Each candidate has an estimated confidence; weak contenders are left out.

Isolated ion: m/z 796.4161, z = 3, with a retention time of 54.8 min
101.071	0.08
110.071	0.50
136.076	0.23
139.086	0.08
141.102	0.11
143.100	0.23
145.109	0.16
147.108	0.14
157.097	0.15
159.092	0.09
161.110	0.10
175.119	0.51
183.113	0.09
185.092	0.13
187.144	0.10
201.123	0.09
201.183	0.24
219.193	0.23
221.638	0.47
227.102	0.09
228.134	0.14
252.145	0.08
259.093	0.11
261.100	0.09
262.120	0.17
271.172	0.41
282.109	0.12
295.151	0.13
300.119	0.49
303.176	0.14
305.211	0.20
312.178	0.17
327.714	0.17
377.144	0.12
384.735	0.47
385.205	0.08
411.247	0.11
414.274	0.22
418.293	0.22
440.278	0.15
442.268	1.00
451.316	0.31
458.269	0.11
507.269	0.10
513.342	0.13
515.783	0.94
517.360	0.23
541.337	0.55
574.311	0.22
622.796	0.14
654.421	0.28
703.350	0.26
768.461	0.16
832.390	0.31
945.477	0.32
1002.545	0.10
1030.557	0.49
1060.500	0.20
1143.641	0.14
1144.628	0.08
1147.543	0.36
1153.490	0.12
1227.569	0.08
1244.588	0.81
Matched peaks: {"immonium H": 110.071, "immonium Y": 136.076, "int. PS-CO": 157.097, "y(1)": 175.119, "int. PS": 185.092, "b(1)(2+)": 221.638, "int. IN": 228.134, "int. EE": 259.093, "int. NF": 262.120, "b(2)(2+)": 271.172, "int. PSD-H2O": 282.109, "y(2)-NH3": 295.151, "int. PSD": 300.119, "cleaved tag": 305.211, "y(2)": 312.178, "b(3)(2+)": 327.714, "int. NFD": 377.144, "b(4)(2+)": 384.735, "y(3)": 411.247, "a(1)": 414.274, "b(1)": 442.268, "b(5)(2+)": 458.269, "b(6)-NH3(2+)": 507.269, "a(2)": 513.342, "b(6)(2+)": 515.783, "b(2)": 541.337, "y(4)": 574.311, "y(10)(2+)": 622.796, "b(3)": 654.421, "y(5)": 703.350, "b(4)": 768.461, "y(6)": 832.390, "y(7)": 945.477, "b(6)": 1030.557, "y(8)": 1060.500, "b(7)": 1143.641, "y(10)-NH3": 1227.569, "y(10)": 1244.588}
Best match: (+304.21)-HVINFDLPSDIEEYVHR (near certain)
Modified residues: an iTRAQ 8-plex tag on the N-terminus
Monoisotopic mass: 2386.2224 Da
Intensity explained: 75%
Bond coverage: 15 of 16
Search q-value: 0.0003
Residues the ladder does not order: P8-S9

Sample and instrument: Proteins were subjected to digestion with trypsin. The experiment used Q Exactive as its mass spectrometer.